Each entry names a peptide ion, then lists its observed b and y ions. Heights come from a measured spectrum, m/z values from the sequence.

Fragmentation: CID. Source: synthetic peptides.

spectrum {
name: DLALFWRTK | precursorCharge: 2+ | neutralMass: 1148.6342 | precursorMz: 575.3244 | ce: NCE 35
#m/z,relative abundance,label
229.118,36.8,b2
248.160,4.0,y2
300.155,59.1,b3
369.208,5.8,y5++
404.262,15.0,y3
413.239,16.6,b4
425.750,20.7,y6++
451.748,0.6,b7++
461.269,50.2,y7++
502.272,1.2,b8++
517.811,49.4,y8++
560.308,9.9,b5
590.341,54.7,y4
737.409,100.0,y5
746.387,2.8,b6
850.493,36.9,y6
902.488,9.6,b7
921.531,23.2,y7
1003.536,7.7,b8
1034.615,0.3,y8
}

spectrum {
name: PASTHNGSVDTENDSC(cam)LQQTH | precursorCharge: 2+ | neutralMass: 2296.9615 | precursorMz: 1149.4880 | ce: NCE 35
#m/z,relative abundance,label
385.183,3.1,y3
494.236,9.6,b5
513.242,4.8,y4
608.279,16.5,b6
626.326,6.2,y5
655.784,0.5,b13++
665.300,3.8,b7
666.778,5.4,y11++
752.332,10.1,b8
756.813,1.7,b15++
773.826,2.1,y13++
786.356,12.9,y6
817.342,2.5,y14++
851.401,27.4,b9
873.388,98.9,y7
893.371,2.9,b17++
902.874,1.2,y16++
966.428,100.0,b10
971.403,23.2,y17++
988.415,16.1,y8
1021.429,11.0,b19++
1021.927,19.6,y18++
1065.443,43.1,y19++
1067.475,11.0,b11
1071.953,23.8,b20++
1100.962,15.0,y20++
1102.458,39.0,y9
1196.518,36.6,b12
1231.501,11.7,y10
1310.561,8.9,b13
1332.548,100.0,y11
1425.588,99.3,b14
1447.575,43.7,y12
1512.620,12.2,b15
1546.644,15.4,y13
1633.676,12.7,y14
1672.650,16.8,b16
1690.697,26.9,y15
1785.734,17.0,b17
1804.740,27.2,y16
1913.793,21.1,b18
1941.799,3.1,y17
}

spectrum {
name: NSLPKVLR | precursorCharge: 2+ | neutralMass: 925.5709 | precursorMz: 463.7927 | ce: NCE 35
#m/z,relative abundance,label
175.119,2.1,y1
202.082,8.8,b2
258.187,0.7,y4++
270.661,0.1,b5++
288.203,2.7,y2
306.713,10.3,y5++
315.166,22.7,b3
320.195,0.1,b6++
363.255,20.7,y6++
387.271,3.0,y3
406.771,11.6,y7++
412.219,1.7,b4
515.366,2.4,y4
540.314,0.1,b5
612.419,100.0,y5
639.382,1.0,b6
725.503,8.3,y6
752.466,2.0,b7
812.535,0.9,y7
}

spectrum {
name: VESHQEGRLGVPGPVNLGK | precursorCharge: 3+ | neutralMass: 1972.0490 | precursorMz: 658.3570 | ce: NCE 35
#m/z,relative abundance,label
204.134,1.3,y2
216.134,0.4,y4++
227.108,1.9,b4++
229.118,2.5,b2
291.138,0.4,b5++
314.195,1.2,y6++
316.150,0.9,b3
317.218,2.8,y3
384.170,0.6,b7++
391.232,35.5,y8++
431.261,2.7,y4
453.209,3.4,b4
462.220,6.0,b8++
469.277,1.3,y10++
518.762,3.4,b9++
530.330,1.8,y5
547.273,29.4,b10++
581.268,5.6,b5
596.807,100.0,b11++
627.382,9.5,y6
632.380,20.9,y13++
645.333,6.1,b12++
673.844,1.8,b13++
684.404,5.6,y7
696.902,10.3,y14++
710.310,16.9,b6
722.371,1.0,b14++
760.931,21.7,y15++
767.332,0.7,b7
771.905,4.0,b15++
781.457,56.1,y8
829.460,12.2,y16++
872.976,30.6,y17++
880.525,2.6,y9
885.468,7.1,b17++
913.979,7.8,b18++
923.433,3.2,b8
937.498,5.2,y18++
937.547,5.2,y10
1036.517,0.1,b9
1050.631,1.3,y11
1093.538,1.2,b10
1192.607,15.9,b11
1206.732,0.2,y12
1289.660,0.1,b12
1346.681,0.3,b13
}

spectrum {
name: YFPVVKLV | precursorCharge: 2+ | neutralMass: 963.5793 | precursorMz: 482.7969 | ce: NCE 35
#m/z,relative abundance,label
231.170,1.4,y2
279.205,0.6,y5++
311.139,49.6,b2
327.731,100.0,y6++
359.265,1.2,y3
367.715,0.2,b6++
401.265,1.1,y7++
408.192,1.1,b3
424.257,1.2,b7++
458.334,2.3,y4
507.260,0.7,b4
557.402,1.9,y5
606.329,1.1,b5
654.455,92.2,y6
734.424,2.1,b6
801.523,0.4,y7
847.508,0.8,b7
}

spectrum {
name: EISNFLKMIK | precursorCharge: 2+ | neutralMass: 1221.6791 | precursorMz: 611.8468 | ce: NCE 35
#m/z,relative abundance,label
243.134,9.0,b2
260.197,9.4,y2
330.166,2.1,b3
390.246,2.9,y6++
391.237,39.6,y3
416.732,1.6,b7++
444.209,3.0,b4
447.267,7.1,y7++
482.252,7.9,b8++
490.784,100.0,y8++
519.332,30.5,y4
538.794,5.0,b9++
547.326,36.6,y9++
591.277,12.3,b5
632.416,29.9,y5
704.361,10.6,b6
779.485,29.4,y6
832.456,8.5,b7
893.528,20.6,y7
963.497,35.9,b8
980.560,89.3,y8
1076.581,54.1,b9
1093.644,2.9,y9
}

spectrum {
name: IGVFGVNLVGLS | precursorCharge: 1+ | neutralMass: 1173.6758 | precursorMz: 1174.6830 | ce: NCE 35
#m/z,relative abundance,label
375.224,0.8,y4
417.250,0.5,b4
474.271,2.1,b5
488.308,0.6,y5
573.340,4.9,b6
602.351,4.1,y6
687.382,5.2,b7
701.419,4.9,y7
758.441,8.2,y8
800.466,20.1,b8
899.535,69.1,b9
905.509,14.7,y9
956.556,19.0,b10
1004.578,6.5,y10
1061.599,3.0,y11
1069.641,100.0,b11
}

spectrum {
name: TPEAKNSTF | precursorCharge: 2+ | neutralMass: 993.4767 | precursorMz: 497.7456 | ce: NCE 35
#m/z,relative abundance,label
166.086,13.5,y1
199.108,11.0,b2
264.145,0.2,b5++
267.134,6.7,y2
321.166,0.4,b6++
328.150,6.7,b3
334.174,0.2,y6++
354.166,0.9,y3
364.682,2.7,b7++
399.187,5.9,b4
415.206,17.7,b8++
447.222,100.0,y8++
468.209,5.9,y4
527.282,2.6,b5
596.304,13.3,y5
641.325,1.9,b6
667.341,18.9,y6
728.357,6.3,b7
796.384,25.5,y7
829.405,14.9,b8
893.436,2.1,y8
}

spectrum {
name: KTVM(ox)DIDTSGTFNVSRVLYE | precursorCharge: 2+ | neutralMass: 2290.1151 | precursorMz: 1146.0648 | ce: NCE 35
#m/z,relative abundance,label
329.218,0.9,b3
424.208,1.7,y3
476.254,2.3,b4
523.276,2.9,y4
583.274,4.2,b11++
591.281,18.5,b5
614.322,2.0,y10++
679.377,9.6,y5
686.349,6.2,y12++
704.365,12.1,b6
763.364,4.0,b14++
766.409,29.3,y6
794.386,2.9,y14++
819.392,41.9,b7
865.478,11.7,y7
884.930,17.7,b16++
908.442,3.2,y16++
920.439,18.3,b8
934.465,21.5,b17++
979.521,27.6,y8
981.959,30.2,y17++
991.007,81.7,b18++
1007.471,9.8,b9
1031.494,17.5,y18++
1064.493,9.0,b10
1072.538,88.2,b19++
1126.589,15.1,y9
1165.541,3.0,b11
1227.637,9.8,y10
1284.658,34.6,y11
1312.609,6.5,b12
1371.690,31.5,y12
1426.652,4.8,b13
1472.738,100.0,y13
1525.720,9.1,b14
1587.765,41.9,y14
1612.752,3.1,b15
1700.849,37.9,y15
1768.853,0.7,b16
1815.876,13.0,y16
1867.922,0.8,b17
1962.911,5.6,y17
1981.006,0.2,b18
}

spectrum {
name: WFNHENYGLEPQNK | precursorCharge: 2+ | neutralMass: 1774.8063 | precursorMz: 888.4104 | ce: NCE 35
#m/z,relative abundance,label
261.156,1.9,y2
334.155,1.9,b2
389.214,2.0,y3
393.211,0.3,y7++
448.198,1.5,b3
486.267,68.6,y4
496.206,0.9,b7++
524.717,0.4,b8++
531.764,0.6,y9++
581.259,1.4,b9++
585.257,3.7,b4
596.286,0.3,y10++
615.310,9.7,y5
645.781,6.0,b10++
664.815,8.0,y11++
714.299,13.8,b5
721.837,29.1,y12++
728.394,6.4,y6
758.336,2.2,b12++
785.415,22.7,y7
795.371,11.0,y13++
815.358,8.2,b13++
828.342,12.4,b6
948.479,10.0,y8
991.406,17.1,b7
1062.521,18.5,y9
1161.511,24.0,b9
1191.564,17.4,y10
1290.554,100.0,b10
1328.623,10.9,y11
1387.607,2.7,b11
1442.666,4.2,y12
1515.665,8.6,b12
1629.708,2.9,b13
}

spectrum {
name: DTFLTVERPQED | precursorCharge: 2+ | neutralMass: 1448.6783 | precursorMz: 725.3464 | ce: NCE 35
#m/z,relative abundance,label
217.082,0.3,b2
263.087,0.9,y2
364.150,9.0,b3
387.175,0.1,y6++
391.146,0.8,y3
436.709,0.1,y7++
477.234,11.5,b4
481.751,0.2,b8++
488.199,72.2,y4
530.277,0.3,b9++
543.775,1.4,y9++
578.282,14.6,b5
594.306,1.4,b10++
617.309,6.0,y10++
644.300,53.1,y5
667.833,0.7,y11++
677.350,12.5,b6
773.342,66.2,y6
806.393,21.6,b7
872.411,34.4,y7
962.494,100.0,b8
973.458,50.2,y8
1059.547,1.1,b9
1086.543,9.2,y9
1187.605,10.3,b10
1233.611,1.1,y10
1316.648,0.2,b11
1334.659,0.1,y11
}

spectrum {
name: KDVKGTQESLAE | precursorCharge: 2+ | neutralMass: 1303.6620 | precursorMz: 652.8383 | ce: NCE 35
#m/z,relative abundance,label
219.098,10.3,y2
244.129,10.9,b2
315.184,2.2,b6++
332.182,2.5,y3
343.198,21.1,b3
379.214,0.9,b7++
419.214,4.3,y4
471.293,31.6,b4
481.743,0.4,y9++
528.314,4.3,b5
543.793,54.8,b10++
548.256,9.6,y5
579.312,100.0,b11++
588.791,8.0,y11++
629.362,14.0,b6
676.315,4.7,y6
757.420,17.1,b7
777.362,2.0,y7
834.384,7.7,y8
886.463,30.1,b8
962.479,13.7,y9
973.495,16.3,b9
1061.547,31.0,y10
1086.579,33.7,b10
1157.616,7.6,b11
1176.574,21.9,y11
}

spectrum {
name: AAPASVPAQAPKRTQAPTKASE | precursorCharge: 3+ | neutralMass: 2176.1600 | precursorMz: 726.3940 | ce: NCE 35
#m/z,relative abundance,label
235.092,0.2,y2
240.134,1.2,b3
306.130,0.2,y3
311.171,3.1,b4
352.185,0.3,y7++
398.203,0.9,b5
416.214,0.1,y8++
434.225,0.4,y4
497.272,5.1,b6
535.272,0.2,y5
544.788,0.5,y10++
545.306,0.5,b12++
623.357,2.9,b13++
632.325,1.6,y6
657.362,2.2,y12++
665.362,0.9,b8
673.881,8.0,b14++
692.881,0.8,y13++
703.362,5.3,y7
737.910,0.1,b15++
756.910,0.4,y14++
773.428,1.7,b16++
792.429,1.1,y15++
793.420,0.7,b9
831.421,0.5,y8
840.955,100.0,y16++
864.457,0.3,b10
872.479,0.4,b18++
890.489,12.7,y17++
932.468,0.4,y9
934.005,27.8,y18++
936.526,1.4,b19++
961.510,0.3,b11
969.524,9.6,y19++
972.045,0.7,b20++
1015.561,5.2,b21++
1018.050,26.8,y20++
1053.569,0.1,y21++
1089.605,0.4,b12
1216.664,0.1,y11
1384.754,0.1,y13
1512.813,0.1,y14
}

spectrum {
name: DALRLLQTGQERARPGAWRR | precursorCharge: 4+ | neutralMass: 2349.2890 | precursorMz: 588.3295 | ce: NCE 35
#m/z,relative abundance,label
166.114,0.1,y2++
173.105,0.2,y3+++
175.119,10.3,y1
187.071,4.7,b2
228.632,1.4,b4++
248.142,0.2,y6+++
259.153,0.7,y3++
285.174,1.4,b5++
300.155,3.6,b3
300.175,3.6,y7+++
323.854,1.5,y8+++
331.220,0.6,y2
341.716,6.6,b6++
371.709,7.9,y6++
375.888,13.4,y9+++
405.745,1.6,b7++
449.760,3.5,y7++
456.257,10.7,b4
456.269,10.7,b8++
461.256,2.3,b12+++
480.596,5.0,y12+++
484.780,2.2,b9++
484.935,2.2,b13+++
485.278,4.5,y8++
517.299,5.4,y3
536.969,22.8,b14+++
556.964,15.8,y14+++
563.329,15.3,y9++
569.320,100.0,b15+++
569.341,100.0,b5
588.327,1.1,b16+++
588.336,1.1,y4
594.659,4.5,y15+++
612.006,12.3,b17+++
632.354,30.7,y16+++
645.358,3.6,y5
674.033,29.8,b18+++
682.425,38.7,b6
684.388,5.2,y17+++
691.381,12.2,b12++
691.879,12.2,y11++
720.390,15.1,y12++
722.082,5.9,y18+++
742.411,9.8,y6
745.761,6.8,y19+++
804.950,7.3,b14++
810.483,9.4,b7
853.476,2.2,b15++
891.485,1.3,y15++
898.512,0.6,y7
911.531,2.8,b8
917.506,2.0,b17++
968.552,2.2,b9
969.549,1.2,y8
1010.545,3.4,b18++
1082.620,0.2,y18++
1088.596,0.1,b19++
1096.611,1.0,b10
1125.650,0.1,y9
1225.654,5.4,b11
1254.693,0.1,y10
1381.755,0.1,b12
1452.792,0.1,b13
}